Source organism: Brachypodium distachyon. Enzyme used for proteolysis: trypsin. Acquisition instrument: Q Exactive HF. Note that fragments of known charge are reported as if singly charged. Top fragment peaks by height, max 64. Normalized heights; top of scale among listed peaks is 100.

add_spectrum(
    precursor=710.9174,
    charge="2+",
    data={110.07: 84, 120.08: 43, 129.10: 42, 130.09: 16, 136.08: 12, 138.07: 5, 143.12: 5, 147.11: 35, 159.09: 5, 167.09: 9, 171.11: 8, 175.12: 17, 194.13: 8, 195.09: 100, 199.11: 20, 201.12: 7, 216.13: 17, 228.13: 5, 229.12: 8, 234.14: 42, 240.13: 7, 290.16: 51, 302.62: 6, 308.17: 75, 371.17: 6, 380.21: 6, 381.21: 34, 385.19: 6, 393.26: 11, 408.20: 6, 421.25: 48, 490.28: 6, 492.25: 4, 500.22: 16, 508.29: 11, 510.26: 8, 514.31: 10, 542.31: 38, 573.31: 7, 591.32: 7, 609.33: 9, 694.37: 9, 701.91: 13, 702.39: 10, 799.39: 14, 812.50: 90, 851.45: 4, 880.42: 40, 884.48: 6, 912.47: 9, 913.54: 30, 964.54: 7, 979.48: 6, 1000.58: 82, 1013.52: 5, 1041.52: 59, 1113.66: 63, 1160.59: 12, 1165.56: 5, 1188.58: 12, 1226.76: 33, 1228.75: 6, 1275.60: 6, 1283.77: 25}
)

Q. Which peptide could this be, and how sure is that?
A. {"HGLLSTPAVSAVIR": "99%"}

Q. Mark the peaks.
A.
m/z 110.07: immonium H
m/z 143.12: int(GL-CO)
m/z 167.09: a2
m/z 171.11: int(GL)
m/z 175.12: y1
m/z 195.09: b2
m/z 199.11: int(TP)
m/z 201.12: int(LS)
m/z 290.16: b3-H2O
m/z 308.17: b3
m/z 380.21: b8-H2O(2+)
m/z 393.26: a4
m/z 421.25: b4
m/z 490.28: b5-H2O
m/z 508.29: b5
m/z 591.32: b6-H2O
m/z 609.33: b6
m/z 701.91: p-H2O(2+)
m/z 812.50: y8
m/z 913.54: y9
m/z 1000.58: y10
m/z 1113.66: y11
m/z 1226.76: y12
m/z 1283.77: y13

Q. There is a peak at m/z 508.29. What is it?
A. m/z 508.29 is assigned as b5, that is, the first 5 residues (HGLLS), charge 1+.

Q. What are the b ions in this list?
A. b2, b3, b4, b5 and b6.

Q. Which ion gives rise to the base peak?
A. The signal at m/z 195.09 is annotated b2: the first 2 residues (HG), charge 1+.

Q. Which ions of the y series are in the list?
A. y1, y8, y9, y10, y11, y12 and y13.